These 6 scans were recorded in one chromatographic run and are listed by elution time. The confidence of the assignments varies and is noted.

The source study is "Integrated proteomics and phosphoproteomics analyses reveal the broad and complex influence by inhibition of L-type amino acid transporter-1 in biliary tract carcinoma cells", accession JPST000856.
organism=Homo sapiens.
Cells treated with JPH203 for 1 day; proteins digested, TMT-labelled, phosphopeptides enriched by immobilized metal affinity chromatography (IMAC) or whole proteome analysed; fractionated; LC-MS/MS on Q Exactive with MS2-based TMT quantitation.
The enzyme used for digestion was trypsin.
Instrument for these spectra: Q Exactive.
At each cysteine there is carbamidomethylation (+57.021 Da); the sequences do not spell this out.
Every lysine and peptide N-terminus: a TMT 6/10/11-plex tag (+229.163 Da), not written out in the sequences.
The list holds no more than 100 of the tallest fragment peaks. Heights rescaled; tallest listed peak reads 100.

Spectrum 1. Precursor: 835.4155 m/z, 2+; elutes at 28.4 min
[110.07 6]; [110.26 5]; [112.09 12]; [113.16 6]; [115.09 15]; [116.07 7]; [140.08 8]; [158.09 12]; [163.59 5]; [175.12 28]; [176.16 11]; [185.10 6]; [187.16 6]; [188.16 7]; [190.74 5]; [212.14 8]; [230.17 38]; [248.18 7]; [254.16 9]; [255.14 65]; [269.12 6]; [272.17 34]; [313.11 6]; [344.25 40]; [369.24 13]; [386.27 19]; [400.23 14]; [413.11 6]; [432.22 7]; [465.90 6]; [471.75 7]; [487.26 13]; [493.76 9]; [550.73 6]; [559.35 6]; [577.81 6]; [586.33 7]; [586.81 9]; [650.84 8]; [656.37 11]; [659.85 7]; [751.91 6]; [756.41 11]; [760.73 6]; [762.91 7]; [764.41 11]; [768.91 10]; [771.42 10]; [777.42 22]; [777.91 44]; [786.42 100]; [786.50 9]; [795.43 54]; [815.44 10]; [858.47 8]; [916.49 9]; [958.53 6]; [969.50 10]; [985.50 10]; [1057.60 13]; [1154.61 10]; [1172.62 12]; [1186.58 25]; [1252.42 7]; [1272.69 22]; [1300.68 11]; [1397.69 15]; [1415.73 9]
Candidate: RSNS(ph)TTQVSQPR - 85% or RS(ph)NSTTQVSQPR - 10% or RSNST(ph)TQVSQPR - 5%
The doubt is over which residue is modified.
Elemental formula: C61[13C]4H114N22[15N]O26P
Precursor error: +1.0 ppm
Explained intensity: 49%
Ions assigned (best match): 786.42 is prec-H3PO4^2, 255.14 is y2-NH3, 230.17 is tag ion, 272.17 is y2, 175.12 is y1, 1186.58 is y11-H3PO4, 386.27 is b1, 400.23 is y3, 487.26 is y4, 158.09 is y1-NH3, 1172.62 is b9-H3PO4, 112.09 is immonium R-NH3, 656.37 is b4-H3PO4, 1300.68 is b10-H3PO4, 985.50 is y9-H3PO4, 815.44 is y7, 916.49 is y8, 586.81 is b9-H3PO4^2, 254.16 is y2-H2O, 493.76 is b7-H3PO4^2, 858.47 is b6-H3PO4, 650.84 is b10-H3PO4^2, 586.33 is y5, 559.35 is a3

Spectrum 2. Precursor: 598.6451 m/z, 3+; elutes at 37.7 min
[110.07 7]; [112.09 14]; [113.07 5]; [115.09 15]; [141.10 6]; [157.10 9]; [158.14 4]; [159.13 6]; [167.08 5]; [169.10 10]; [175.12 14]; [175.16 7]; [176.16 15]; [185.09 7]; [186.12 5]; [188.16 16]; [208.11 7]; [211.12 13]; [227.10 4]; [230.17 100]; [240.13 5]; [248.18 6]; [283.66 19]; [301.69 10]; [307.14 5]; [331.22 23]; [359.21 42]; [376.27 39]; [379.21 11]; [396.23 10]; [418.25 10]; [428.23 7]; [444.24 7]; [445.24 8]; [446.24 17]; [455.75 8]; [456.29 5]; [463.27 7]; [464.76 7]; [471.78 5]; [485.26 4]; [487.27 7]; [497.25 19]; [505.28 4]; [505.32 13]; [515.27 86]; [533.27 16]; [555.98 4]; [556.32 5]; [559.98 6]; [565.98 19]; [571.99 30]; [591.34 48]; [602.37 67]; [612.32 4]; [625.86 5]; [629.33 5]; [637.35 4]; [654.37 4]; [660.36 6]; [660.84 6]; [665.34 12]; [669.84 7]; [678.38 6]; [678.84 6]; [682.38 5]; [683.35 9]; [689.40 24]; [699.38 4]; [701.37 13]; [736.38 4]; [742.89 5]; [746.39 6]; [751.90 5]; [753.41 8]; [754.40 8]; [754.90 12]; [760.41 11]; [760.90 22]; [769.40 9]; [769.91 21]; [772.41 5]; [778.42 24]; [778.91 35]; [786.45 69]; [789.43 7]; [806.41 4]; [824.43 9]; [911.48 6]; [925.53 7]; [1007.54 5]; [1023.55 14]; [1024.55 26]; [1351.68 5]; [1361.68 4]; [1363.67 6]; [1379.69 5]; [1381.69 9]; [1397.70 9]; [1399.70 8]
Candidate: ESS(ph)PAARPSPEK - 98%
Elemental formula: C68[13C]8H127N18[15N]2O27P
Precursor error: +0.5 ppm
Explained intensity: 52%
Ions assigned: 230.17 is tag ion, 515.27 is b3-H3PO4, 786.45 is y5, 602.37 is y3, 591.34 is y9^2, 359.21 is b1, 376.27 is y1, 689.40 is y4, 331.22 is a1, 565.98 is prec-H3PO4^3, 446.24 is b2, 112.09 is immonium R-NH3, 505.32 is y2, 418.25 is a2, 396.23 is int PAAR, 301.69 is y3^2, 169.10 is int PA, 157.10 is int PS-CO, 683.35 is b5-H3PO4, 455.75 is b7-H3PO4^2, 463.27 is y6-NH3^2, 185.09 is int PS, 925.53 is y6-NH3, 428.23 is b2-H2O, 141.10 is int PA-CO, 660.84 is b11-H3PO4^2, 1007.54 is b8-H3PO4, 240.13 is int PAA, 471.78 is y6^2, 625.86 is y10-H3PO4^2, 167.08 is int PS-H2O, 227.10 is int PE, 612.32 is b4-H3PO4

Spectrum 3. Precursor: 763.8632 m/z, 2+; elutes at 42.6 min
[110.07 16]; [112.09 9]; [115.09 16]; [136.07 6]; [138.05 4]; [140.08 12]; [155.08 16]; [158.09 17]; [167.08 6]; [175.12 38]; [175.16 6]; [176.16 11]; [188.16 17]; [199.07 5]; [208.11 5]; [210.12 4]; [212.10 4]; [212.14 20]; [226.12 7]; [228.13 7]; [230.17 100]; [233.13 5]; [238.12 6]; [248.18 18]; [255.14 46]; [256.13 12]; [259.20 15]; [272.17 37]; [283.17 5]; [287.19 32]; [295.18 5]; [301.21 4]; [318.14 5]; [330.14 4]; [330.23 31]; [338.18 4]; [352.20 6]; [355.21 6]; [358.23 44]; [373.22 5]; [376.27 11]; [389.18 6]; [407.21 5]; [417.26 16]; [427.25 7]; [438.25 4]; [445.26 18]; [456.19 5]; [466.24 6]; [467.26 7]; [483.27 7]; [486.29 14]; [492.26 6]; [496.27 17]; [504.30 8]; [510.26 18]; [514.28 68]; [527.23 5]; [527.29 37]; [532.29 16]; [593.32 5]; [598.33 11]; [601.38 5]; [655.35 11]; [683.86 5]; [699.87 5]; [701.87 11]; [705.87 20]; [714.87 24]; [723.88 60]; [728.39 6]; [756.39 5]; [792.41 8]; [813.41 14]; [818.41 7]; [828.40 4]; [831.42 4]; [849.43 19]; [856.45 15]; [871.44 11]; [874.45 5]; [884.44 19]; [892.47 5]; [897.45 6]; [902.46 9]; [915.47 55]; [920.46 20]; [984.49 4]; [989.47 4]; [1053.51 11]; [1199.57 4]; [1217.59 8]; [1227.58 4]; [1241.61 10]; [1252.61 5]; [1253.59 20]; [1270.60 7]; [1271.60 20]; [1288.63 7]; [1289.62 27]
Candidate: GASS(ph)PYGAPGTPR - 99%
Elemental formula: C60[13C]4H101N17[15N]O23P
Precursor error: -0.7 ppm
Explained intensity: 52%
Ions assigned: 230.17 is tag ion, 514.28 is b4-H3PO4, 915.47 is y9, 255.14 is y2-NH3, 358.23 is b2, 175.12 is y1, 272.17 is y2, 527.29 is y5, 287.19 is b1, 330.23 is a2, 714.87 is prec-H3PO4^2, 510.26 is y5-NH3, 445.26 is b3, 158.09 is y1-NH3, 417.26 is a3, 155.08 is int PG, 259.20 is a1, 256.13 is int PGT, 655.35 is y7, 598.33 is y6, 112.09 is immonium R-NH3, 902.46 is b8-H3PO4, 226.12 is int GAP, 427.25 is b3-H2O, 818.41 is y8, 238.12 is int PGT-H2O, 389.18 is int PYGA, 355.21 is y3-H2O, 136.07 is immonium Y, 897.45 is y9-H2O, 373.22 is y3, 318.14 is int PYG, 984.49 is y10-H3PO4, 831.42 is b7-H3PO4

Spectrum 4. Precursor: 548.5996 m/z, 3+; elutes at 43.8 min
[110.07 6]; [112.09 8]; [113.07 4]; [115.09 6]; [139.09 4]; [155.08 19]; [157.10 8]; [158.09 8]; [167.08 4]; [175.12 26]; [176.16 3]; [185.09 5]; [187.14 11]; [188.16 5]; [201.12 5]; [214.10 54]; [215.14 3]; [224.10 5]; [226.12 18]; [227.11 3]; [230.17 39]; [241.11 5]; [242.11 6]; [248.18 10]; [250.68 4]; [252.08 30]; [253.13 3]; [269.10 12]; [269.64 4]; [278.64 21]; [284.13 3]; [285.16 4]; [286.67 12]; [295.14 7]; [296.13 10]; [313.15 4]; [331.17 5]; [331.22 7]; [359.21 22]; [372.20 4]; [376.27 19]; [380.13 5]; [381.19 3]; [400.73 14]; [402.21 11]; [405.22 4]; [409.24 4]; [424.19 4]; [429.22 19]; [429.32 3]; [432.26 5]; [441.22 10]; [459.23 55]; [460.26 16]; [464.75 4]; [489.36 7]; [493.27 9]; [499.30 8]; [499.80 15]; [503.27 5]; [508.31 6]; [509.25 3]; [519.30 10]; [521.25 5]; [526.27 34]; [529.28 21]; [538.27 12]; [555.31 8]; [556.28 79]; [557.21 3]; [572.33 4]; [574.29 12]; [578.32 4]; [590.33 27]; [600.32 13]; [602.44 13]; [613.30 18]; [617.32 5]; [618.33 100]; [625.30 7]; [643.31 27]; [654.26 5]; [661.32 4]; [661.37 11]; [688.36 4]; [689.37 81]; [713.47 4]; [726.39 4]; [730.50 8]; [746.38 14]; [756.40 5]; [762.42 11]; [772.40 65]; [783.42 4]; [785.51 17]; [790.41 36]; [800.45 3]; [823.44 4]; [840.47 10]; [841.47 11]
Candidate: ETSAATLSPGASS(ph)R - 70% or ETSAATLSPGAS(ph)SR - 30%
The doubt is over which residue is modified.
Ions assigned (best match): 618.33 is b4, 689.37 is b5, 556.28 is y6-H3PO4, 772.40 is b6-H2O, 459.23 is y5-H3PO4, 230.17 is tag ion, 790.41 is b6, 590.33 is a4, 643.31 is y7-H3PO4, 175.12 is y1, 359.21 is b1, 529.28 is b3-H2O, 278.64 is y6-H3PO4^2, 155.08 is int PG, 226.12 is int PGA, 460.26 is b2, 600.32 is b4-H2O, 661.37 is a5, 402.21 is y4-H3PO4, 762.42 is a6, 187.14 is int TL-CO, 519.30 is a3, 158.09 is y1-NH3, 112.09 is immonium R-NH3, 157.10 is int SP-CO, 331.22 is a1, 242.11 is int SPG, 654.26 is y6, 331.17 is y3-H3PO4, 224.10 is int SPG-H2O, 432.26 is a2, 185.09 is int SP, 756.40 is y8-H3PO4, 201.12 is int LS, 167.08 is int SP-H2O, 313.15 is int SPGA, 215.14 is int TL, 557.21 is y5

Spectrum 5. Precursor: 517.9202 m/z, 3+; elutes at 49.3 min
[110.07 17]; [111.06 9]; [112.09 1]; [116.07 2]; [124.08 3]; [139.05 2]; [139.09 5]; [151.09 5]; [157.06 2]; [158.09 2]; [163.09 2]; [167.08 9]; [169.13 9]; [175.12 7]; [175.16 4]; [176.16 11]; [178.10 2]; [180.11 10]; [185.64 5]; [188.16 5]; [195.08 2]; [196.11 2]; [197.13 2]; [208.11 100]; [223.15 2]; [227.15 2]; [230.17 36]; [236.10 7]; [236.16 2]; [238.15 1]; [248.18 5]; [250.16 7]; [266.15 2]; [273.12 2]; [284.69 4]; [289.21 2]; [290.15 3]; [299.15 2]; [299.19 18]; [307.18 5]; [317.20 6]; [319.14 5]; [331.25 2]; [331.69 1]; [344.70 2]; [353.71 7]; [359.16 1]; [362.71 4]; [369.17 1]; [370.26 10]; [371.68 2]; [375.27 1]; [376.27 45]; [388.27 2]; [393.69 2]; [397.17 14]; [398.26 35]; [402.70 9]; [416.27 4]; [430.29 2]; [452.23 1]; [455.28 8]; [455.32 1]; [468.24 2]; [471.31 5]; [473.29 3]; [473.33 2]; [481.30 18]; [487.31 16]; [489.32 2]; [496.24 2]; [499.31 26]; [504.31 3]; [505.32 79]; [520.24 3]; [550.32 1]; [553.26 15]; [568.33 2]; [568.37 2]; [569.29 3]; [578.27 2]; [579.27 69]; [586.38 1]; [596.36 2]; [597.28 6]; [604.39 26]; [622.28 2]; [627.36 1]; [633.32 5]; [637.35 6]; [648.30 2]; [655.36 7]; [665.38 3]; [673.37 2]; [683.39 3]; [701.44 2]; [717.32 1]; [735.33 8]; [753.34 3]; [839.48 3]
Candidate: S(ph)VTSS(ph)PVEK - 85% or S(ph)VTS(ph)SPVEK - 10% or SVT(ph)SS(ph)PVEK - 5%
The doubt is over which residue is modified.
Elemental formula: C55[13C]8H110N12[15N]2O26P2
Precursor error: -0.8 ppm
Explained intensity: 46%
Ions assigned (best match): 505.32 is y2, 579.27 is b3-H2O, 376.27 is y1, 230.17 is tag ion, 398.26 is b2-H3PO4, 499.31 is b3-H3PO4, 604.39 is y3, 487.31 is y2-H2O, 397.17 is b1, 169.13 is int PV-CO, 597.28 is b3, 569.29 is a3, 753.34 is b5-H3PO4, 197.13 is int PV, 468.24 is a2, 701.44 is y4, 496.24 is b2, 586.38 is y3-H2O, 369.17 is a1

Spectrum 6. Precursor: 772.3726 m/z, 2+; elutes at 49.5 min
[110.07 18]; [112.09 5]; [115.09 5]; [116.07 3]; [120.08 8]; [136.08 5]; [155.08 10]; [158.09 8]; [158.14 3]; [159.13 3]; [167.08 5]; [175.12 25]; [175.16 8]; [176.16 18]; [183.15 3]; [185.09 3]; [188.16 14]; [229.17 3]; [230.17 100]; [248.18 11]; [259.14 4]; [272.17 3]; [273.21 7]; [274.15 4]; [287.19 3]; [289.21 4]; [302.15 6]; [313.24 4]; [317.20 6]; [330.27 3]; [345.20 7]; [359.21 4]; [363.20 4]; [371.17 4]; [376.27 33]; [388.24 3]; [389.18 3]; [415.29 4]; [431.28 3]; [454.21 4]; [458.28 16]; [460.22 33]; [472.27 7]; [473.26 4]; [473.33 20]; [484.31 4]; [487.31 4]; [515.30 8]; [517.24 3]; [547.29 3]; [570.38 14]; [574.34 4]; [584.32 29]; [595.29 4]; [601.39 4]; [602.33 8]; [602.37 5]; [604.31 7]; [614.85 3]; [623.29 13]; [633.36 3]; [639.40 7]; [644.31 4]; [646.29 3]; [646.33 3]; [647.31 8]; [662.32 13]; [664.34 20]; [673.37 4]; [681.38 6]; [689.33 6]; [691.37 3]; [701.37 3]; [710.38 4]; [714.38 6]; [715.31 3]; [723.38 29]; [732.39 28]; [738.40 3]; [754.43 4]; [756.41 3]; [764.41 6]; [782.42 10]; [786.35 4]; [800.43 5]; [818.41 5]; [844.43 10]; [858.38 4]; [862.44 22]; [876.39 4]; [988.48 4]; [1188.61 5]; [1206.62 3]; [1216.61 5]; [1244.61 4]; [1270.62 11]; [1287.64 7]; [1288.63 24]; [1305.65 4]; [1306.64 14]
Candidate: DDYPSS(ph)PPK - 95% or DDYPS(ph)SPPK - 5%
The doubt is over which residue is modified.
Elemental formula: C60[13C]8H105N12[15N]2O24P
Precursor error: -4.3 ppm
Explained intensity: 31%
Ions assigned (best match): 230.17 is tag ion, 460.22 is b2, 376.27 is y1, 723.38 is prec-H3PO4^2, 473.33 is y2, 570.38 is y3, 623.29 is b3, 345.20 is b1, 639.40 is y4-H3PO4, 317.20 is a1, 136.08 is immonium Y, 595.29 is a3, 876.39 is b6-H3PO4